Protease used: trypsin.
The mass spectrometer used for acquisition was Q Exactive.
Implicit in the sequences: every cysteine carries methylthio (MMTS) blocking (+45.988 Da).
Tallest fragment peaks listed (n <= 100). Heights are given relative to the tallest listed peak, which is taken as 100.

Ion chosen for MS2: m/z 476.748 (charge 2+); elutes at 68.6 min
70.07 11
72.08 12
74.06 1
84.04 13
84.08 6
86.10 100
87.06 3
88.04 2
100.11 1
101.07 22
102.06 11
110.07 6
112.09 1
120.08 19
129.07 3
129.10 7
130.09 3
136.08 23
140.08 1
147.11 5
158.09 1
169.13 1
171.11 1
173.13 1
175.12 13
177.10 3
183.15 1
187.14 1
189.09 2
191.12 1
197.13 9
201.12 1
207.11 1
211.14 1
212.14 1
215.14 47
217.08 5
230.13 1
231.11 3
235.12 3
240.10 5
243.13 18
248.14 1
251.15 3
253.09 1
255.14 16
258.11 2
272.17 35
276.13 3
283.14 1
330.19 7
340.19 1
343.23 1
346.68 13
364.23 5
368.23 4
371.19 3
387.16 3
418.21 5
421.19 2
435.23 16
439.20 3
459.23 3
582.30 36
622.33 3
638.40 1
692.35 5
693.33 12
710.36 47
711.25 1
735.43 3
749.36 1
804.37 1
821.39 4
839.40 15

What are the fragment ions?
175.12 = y1 | 272.17 = y2 | 435.23 = y3 | 582.30 = y4 | 710.36 = y5 | 839.40 = y6 | 243.13 = b2 | 371.19 = b3 | 158.09 = y1-NH3 | 255.14 = y2-NH3 | 418.21 = y3-NH3 | 283.14 = y4-NH3 2+ | 693.33 = y5-NH3 | 821.39 = y6-H2O | 215.14 = a2 | 240.10 = internal-EQ-H2O | 248.14 = internal-QF-CO | 258.11 = internal-EQ | 276.13 = internal-QF | 439.20 = internal-QFY | 70.07 = imm(P) | 84.04 = imm(E-H2O) | 86.10 = imm(L/I) | 101.07 = imm(Q) | 102.06 = imm(E) | 112.09 = imm(R-NH3) | 120.08 = imm(F) | 136.08 = imm(Y)

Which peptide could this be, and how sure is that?
LEQFYPR
Confidence: confident
Other candidates: none found

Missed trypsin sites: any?
No missed cleavages.

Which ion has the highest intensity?
The peak at m/z 86.10 is imm(L/I): the immonium ion of leucine or isoleucine.

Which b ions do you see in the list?
b2 and b3.

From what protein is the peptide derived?
N-terminal acetyltransferase A complex subunit NAT1 (NAT1, P12945), residues 301 to 307.